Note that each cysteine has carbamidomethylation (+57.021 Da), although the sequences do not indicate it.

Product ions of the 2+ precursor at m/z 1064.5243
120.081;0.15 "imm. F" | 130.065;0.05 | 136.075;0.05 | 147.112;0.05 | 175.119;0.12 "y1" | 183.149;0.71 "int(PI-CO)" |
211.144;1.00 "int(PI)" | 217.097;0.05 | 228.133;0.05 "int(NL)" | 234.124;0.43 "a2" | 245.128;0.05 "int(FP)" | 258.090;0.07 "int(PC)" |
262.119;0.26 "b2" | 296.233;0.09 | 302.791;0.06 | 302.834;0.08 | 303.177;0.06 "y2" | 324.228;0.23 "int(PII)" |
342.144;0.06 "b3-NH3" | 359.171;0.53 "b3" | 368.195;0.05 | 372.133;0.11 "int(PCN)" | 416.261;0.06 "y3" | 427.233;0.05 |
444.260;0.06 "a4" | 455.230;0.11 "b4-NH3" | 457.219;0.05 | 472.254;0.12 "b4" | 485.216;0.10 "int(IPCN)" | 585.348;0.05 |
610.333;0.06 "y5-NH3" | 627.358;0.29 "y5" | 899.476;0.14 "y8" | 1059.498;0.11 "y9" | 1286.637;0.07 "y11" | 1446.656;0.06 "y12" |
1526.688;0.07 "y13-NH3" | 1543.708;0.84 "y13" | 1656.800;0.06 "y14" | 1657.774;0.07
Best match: NFPIIPCNLCGSQPNLQR [99%]
Chemical formula: C91H146N28O27S2; Theoretical neutral mass: 2127.0354 Da; Precursor mass error: -0.6 ppm; Cleavages seen: 12 of 17; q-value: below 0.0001; Species: Proteus mirabilis; Neutral mass: 2127.034 Da; Order not shown by the fragments: N1-F2, N8-L9, G11-Q13, P14-N15

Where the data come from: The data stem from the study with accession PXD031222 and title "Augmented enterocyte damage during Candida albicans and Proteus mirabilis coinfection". Species listed for the study: Candida albicans and Proteus mirabilis HI4320. Sample details: strain: HI4320; medium: KBM cell culture medium; treatment: none (unconditioned medium); time: 5 h. Digest: trypsin. The instrument was Q Exactive HF.